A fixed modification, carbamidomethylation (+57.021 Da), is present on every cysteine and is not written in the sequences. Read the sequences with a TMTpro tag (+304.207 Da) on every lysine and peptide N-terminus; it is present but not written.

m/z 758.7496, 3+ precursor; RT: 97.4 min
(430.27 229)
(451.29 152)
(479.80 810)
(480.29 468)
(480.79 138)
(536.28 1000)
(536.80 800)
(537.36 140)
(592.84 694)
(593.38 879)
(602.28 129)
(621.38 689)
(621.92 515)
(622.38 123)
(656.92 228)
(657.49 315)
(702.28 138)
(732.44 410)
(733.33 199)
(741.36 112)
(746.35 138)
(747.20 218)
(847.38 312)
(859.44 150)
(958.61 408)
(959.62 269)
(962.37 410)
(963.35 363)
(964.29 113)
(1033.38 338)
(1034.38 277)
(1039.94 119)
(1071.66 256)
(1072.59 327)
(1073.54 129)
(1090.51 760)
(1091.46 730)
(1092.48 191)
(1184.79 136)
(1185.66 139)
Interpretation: VGGLDLVLIGADDPEAM[Oxidation]LR
How sure: confident, 99%
Alternative assignments: none found
Molecular formula: C93[13C]7H169N23[15N]2O32S | Explained intensity: 43% | Bond coverage: 9 of 18 | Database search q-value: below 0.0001 | Source protein: Putative Adenosine kinase (KY5_2143c, A0A291Q602) | Position in protein: 136-154 | Order taken from the database: V1-D5, P14-R19
Assignments:
* 732.44 = y6+
* 847.38 = y7+
* 962.37 = y8+
* 1033.38 = y9+
* 1090.51 = y10+
* 602.28 = y11++
* 746.35 = b5+
* 859.44 = b6+
* 430.27 = b6++
* 958.61 = b7+
* 1071.66 = b8+
* 1184.79 = b9+
* 592.84 = b9++
* 621.38 = b10++
* 656.92 = b11++
* 733.33 = y6+ iso1
* 959.62 = b7+ iso1
* 1034.38 = y9+ iso1

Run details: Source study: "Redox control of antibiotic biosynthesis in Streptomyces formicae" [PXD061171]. The sample analysed here came from Streptomyces formicae. Sample conditions: material: whole-cell biomass; medium: SFM agar; time: 5 days growth. Enzyme: trypsin. Spectra were recorded on Orbitrap Eclipse using CID fragmentation. Fragment tolerance: 0.5 m/z.